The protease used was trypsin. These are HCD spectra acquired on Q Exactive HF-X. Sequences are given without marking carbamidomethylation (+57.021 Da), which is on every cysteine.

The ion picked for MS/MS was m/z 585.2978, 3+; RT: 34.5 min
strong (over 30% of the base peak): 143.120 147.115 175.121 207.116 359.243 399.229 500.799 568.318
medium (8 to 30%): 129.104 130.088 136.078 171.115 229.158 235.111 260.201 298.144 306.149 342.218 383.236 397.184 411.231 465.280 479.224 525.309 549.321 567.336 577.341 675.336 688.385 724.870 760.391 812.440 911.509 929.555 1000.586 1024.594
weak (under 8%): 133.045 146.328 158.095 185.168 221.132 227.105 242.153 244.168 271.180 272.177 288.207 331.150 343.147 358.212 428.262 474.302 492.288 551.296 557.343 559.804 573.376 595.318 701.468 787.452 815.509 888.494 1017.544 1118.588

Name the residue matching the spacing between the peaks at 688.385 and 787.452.
That is a gap of 99.067, so it matches valine (V) (residue mass 99.068).

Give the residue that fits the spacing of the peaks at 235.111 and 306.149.
The separation is 71.038, consistent with alanine (A) at residue mass 71.037.

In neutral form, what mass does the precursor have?
Using (m/z − 1.00728) × 3, the mass is 1752.872 Da.

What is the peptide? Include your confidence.
1) AYAVCATETVGEAQKR	0.99

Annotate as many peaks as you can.
133.05 [immonium C(cam)], 136.08 [immonium Y], 158.10 [y(1)-NH3], 175.12 [y(1)], 207.12 [a(2)], 235.11 [b(2)], 306.15 [b(3)], 331.15 [int(AVC)], 559.80 [y(10)²⁺], 595.32 [y(11)²⁺], 675.34 [y(12)²⁺], 688.39 [y(6)], 724.87 [y(13)²⁺], 760.39 [y(14)²⁺], 787.45 [y(7)], 888.49 [y(8)], 1017.54 [y(9)], 1118.59 [y(10)]